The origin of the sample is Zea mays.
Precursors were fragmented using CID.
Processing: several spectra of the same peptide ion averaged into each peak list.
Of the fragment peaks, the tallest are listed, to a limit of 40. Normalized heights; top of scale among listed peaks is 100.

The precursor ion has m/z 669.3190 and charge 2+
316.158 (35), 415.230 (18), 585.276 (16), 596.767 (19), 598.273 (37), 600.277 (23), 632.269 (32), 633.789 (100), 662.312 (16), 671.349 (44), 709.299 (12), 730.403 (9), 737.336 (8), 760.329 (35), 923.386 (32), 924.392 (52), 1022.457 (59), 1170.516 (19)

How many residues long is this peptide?
It contains 11 residues.

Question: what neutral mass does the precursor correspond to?
With 1.00728 as the proton mass, (m/z − 1.00728) × 2 = 1336.623 Da.

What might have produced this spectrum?
APFVYQHC[+57.0215]STK
Probability: 0.99

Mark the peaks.
632.27: y(5)
760.33: y(6)
923.39: y(7)
1022.46: y(8)
585.28: y(9)²⁺
633.79: y(10)²⁺
316.16: b(3)
415.23: b(4)

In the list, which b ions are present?
b3 and b4.

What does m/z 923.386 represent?
m/z 923.386 is assigned as y(7), that is, the last 7 residues (YQHCSTK), charge 1+.

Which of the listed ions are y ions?
y5, y6, y7, y8, y9 and y10.